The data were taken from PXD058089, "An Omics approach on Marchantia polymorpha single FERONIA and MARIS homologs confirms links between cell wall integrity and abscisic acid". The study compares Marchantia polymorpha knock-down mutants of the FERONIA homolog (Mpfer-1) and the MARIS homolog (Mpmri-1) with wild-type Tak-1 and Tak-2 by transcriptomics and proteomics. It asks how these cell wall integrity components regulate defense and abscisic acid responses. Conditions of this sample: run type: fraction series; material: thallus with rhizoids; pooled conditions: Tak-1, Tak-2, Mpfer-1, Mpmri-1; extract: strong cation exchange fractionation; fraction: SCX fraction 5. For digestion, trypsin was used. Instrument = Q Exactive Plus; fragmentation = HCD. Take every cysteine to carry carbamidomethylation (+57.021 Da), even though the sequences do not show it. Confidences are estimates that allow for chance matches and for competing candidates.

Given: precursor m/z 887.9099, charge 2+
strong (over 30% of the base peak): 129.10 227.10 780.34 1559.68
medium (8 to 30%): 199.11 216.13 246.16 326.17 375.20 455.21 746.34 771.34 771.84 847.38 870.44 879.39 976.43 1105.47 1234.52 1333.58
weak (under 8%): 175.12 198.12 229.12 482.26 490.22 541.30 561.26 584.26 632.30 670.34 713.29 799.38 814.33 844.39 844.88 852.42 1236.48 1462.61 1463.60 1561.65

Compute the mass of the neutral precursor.
1773.805 Da, the result of (m/z minus 1.00728) times 2.

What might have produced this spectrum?
SKPEVEEETNAADEAR
Confidence: confident, 99%

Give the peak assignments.
y1+ 175.12
b2-H2O+ 198.12
b2-NH3+ 199.11
b2+ 216.13
internal PE 227.10
internal EV 229.12
y2+ 246.16
internal PEV 326.17
y3+ 375.20
internal PEVE 455.21
y4+ 490.22
b5+ 541.30
y5+ 561.26
internal PEVEE 584.26
y6+ 632.30
b6+ 670.34
internal PEVEEE 713.29
y7+ 746.34
y14-H2O++ 771.34
y14-NH3++ 771.84
y14++ 780.34
b7+ 799.38
y15++ 844.39
y8+ 847.38
parent-NH3++ 879.39
y9+ 976.43
y10+ 1105.47
y11+ 1234.52
y12+ 1333.58
y13+ 1462.61
y14+ 1559.68

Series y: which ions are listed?
y1, y2, y3, y4, y5, y6, y7, y8, y9, y10, y11, y12, y13, y14 and y15.

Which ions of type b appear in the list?
b2, b5, b6 and b7.